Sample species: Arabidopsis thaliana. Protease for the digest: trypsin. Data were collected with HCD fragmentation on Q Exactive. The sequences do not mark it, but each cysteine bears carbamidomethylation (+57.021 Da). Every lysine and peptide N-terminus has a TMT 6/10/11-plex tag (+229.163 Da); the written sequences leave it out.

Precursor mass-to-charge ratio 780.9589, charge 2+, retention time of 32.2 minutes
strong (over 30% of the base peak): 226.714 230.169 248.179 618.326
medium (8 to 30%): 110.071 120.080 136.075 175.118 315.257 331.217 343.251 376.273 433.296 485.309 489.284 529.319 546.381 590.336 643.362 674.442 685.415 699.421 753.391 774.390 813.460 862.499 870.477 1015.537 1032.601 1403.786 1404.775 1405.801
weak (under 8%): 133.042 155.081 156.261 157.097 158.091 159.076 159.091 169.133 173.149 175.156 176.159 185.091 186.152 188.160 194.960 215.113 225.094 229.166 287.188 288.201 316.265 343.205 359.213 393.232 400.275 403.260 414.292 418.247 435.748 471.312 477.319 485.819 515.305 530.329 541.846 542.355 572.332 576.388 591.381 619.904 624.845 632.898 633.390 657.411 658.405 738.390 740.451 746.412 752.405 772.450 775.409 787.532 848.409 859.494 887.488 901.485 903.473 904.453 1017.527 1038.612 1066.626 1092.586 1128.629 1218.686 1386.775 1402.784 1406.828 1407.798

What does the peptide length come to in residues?
Its length is 10 residues.

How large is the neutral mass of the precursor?
1559.903 Da, the result of (m/z minus 1.00728) times 2.

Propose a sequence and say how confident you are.
1. LADNMIQLGK (99%)

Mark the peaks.
y1	376.273
y2	433.296
y3	546.381
y4	674.442
y5	787.532
y7	1032.601
y9	1218.686
b1	343.251
b2	414.292
b3	529.319
b4	643.362
b5	774.390
b6	887.488
b7	1015.537
b8	1128.629
y4-NH3	657.411
b6-NH3	870.477
a1	315.257
a5	746.412
a6	859.494
p-NH3++	772.450
intact tag	230.169
a1 M+1	316.265
b3 M+1	530.329
y4-NH3 M+1	658.405